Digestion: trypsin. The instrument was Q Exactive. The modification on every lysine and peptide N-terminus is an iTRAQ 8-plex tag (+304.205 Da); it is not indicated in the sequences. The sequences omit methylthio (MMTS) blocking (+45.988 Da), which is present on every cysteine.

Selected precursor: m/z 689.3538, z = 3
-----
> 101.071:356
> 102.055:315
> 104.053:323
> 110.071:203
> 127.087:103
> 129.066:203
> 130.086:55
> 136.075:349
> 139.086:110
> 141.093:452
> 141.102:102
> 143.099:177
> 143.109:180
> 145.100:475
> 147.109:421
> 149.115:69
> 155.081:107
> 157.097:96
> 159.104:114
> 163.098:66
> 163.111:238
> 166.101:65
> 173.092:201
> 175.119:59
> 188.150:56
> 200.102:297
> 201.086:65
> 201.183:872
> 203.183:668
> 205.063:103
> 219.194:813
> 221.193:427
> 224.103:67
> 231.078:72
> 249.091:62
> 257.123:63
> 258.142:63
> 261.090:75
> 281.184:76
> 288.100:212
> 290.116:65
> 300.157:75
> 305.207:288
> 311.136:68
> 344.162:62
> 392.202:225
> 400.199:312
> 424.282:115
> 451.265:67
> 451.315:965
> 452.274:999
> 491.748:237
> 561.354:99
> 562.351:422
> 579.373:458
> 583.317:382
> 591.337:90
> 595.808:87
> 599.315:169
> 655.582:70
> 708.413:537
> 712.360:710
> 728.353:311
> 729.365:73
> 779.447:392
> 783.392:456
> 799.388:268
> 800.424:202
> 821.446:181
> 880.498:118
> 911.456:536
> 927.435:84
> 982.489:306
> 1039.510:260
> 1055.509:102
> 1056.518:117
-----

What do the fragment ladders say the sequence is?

With m/z 689.3538 and charge 3+, the precursor has a neutral mass of 2065.040 Da.

y ions: C-terminus first, starting mass water plus a proton (19.018):
y1 451.315: +432.297 = K(+304.21)
y2 579.373: +128.058 = Q
y3 708.413: +129.040 = E
y4 779.447: +71.034 = A
y5 880.498: +101.051 = T
Difference between MH+ and the last y ion: 1185.55 = residues not identified by this step

The b ions, taken from the N-terminus, build up from a proton (1.007):
b1 452.274: +451.267 = F with the terminal +304.21
b2 583.317: +131.043 = M
b3 712.360: +129.043 = E
b4 783.392: +71.032 = A
b5 911.456: +128.064 = Q
b6 982.489: +71.033 = A
b7 1039.510: +57.021 = G

Given the precursor mass, the b ion at 1039.510 and the y ion at 880.498 break bonds that are 147.05 apart: M(+15.99)

The match is the peptide FMEAQAGM(ox)TAEQK. Its calculated mass is 2065.043 Da.

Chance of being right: 99%
Fragment assignments:
b1	452.274
y1	451.315
b3	712.360
y3	708.413
b5	911.456
y2	579.373
b4	783.392
y2-NH3	562.351
y4	779.447
b2	583.317
Imm-Q	101.071
Imm-M	104.053
Imm-E	102.055
b6	982.489
b7	1039.510
y5	880.498
a1	424.282
internal QAG	257.123